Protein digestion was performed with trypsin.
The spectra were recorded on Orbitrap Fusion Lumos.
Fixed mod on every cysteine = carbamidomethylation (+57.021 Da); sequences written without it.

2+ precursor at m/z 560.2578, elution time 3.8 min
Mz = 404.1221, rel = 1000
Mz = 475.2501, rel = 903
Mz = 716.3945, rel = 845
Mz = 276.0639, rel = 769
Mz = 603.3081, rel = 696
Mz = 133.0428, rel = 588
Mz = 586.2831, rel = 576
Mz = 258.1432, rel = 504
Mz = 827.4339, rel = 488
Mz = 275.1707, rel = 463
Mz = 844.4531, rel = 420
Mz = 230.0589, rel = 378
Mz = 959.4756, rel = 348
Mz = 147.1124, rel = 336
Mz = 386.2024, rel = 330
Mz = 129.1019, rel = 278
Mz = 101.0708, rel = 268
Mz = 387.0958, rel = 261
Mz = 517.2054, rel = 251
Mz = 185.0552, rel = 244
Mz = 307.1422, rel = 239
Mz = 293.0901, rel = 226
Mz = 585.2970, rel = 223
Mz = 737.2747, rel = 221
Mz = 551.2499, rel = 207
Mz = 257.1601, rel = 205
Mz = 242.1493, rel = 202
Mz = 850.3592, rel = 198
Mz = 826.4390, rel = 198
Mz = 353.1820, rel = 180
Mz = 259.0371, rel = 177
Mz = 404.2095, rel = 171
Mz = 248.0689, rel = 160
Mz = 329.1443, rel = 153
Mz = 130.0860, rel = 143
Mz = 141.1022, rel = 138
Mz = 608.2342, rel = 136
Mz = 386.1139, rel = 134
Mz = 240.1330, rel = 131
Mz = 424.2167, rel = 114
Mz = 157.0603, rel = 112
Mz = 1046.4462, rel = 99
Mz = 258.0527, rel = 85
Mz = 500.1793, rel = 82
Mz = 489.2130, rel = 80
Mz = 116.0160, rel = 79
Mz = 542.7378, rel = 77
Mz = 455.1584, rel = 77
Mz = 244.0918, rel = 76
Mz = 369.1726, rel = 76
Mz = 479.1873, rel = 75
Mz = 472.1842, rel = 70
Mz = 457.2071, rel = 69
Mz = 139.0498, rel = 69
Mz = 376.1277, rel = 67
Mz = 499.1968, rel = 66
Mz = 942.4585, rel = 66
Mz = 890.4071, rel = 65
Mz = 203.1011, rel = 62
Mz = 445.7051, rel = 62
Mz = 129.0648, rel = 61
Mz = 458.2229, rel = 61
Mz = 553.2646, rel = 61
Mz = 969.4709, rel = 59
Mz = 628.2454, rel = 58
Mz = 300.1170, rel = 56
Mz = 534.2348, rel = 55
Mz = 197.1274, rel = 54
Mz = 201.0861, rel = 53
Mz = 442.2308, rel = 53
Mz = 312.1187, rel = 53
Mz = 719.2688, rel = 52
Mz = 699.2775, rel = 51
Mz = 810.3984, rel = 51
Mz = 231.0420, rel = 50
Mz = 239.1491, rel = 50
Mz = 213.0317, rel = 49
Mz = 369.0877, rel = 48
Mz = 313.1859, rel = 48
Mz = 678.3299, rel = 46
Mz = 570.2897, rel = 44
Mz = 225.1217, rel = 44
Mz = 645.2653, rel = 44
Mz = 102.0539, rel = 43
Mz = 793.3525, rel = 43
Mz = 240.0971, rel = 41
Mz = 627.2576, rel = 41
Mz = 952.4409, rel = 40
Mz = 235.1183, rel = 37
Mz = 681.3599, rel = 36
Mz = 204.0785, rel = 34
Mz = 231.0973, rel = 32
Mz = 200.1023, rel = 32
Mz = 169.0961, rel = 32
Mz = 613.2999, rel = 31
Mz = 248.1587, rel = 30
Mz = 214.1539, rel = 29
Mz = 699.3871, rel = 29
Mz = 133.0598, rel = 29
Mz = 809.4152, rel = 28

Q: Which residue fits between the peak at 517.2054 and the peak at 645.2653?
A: The residue matching the gap of 128.0599 is glutamine (Q), residue mass 128.0586.

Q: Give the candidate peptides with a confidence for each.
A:
#1 CDQLQAEQK: 0.99

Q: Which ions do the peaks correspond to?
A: immonium Q 101.0708 | immonium E 102.0539 | y1-H2O 129.1019 | y1-NH3 130.0860 | a1 133.0428 | y1 147.1124 | int QA 200.1023 | int AE 201.0861 | int QL-CO 214.1539 | int QL 242.1493 | int DQ 244.0918 | a2 248.0689 | y2-H2O 257.1601 | b2-H2O 258.0527 | y2-NH3 258.1432 | y2 275.1707 | b2 276.0639 | int LQA 313.1859 | int QAE 329.1443 | a3 376.1277 | b3-H2O 386.1139 | y3-H2O 386.2024 | b3-NH3 387.0958 | b3 404.1221 | y3 404.2095 | int LQAE 442.2308 | y4-NH3 458.2229 | y4 475.2501 | a4 489.2130 | b4-H2O 499.1968 | b4-NH3 500.1793 | b4 517.2054 | precursor-H2O^2 551.2499 | y5-H2O 585.2970 | y5-NH3 586.2831 | y5 603.3081 | b5-H2O 627.2576 | b5 645.2653 | b6-NH3 699.2775 | y6 716.3945 | y7-H2O 826.4390 | y7 844.4531 | y8-NH3 942.4585 | y8 959.4756

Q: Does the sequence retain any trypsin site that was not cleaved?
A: No, none.

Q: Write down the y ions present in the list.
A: y1, y2, y3, y4, y5, y6, y7 and y8.

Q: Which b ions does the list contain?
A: b2, b3, b4 and b5.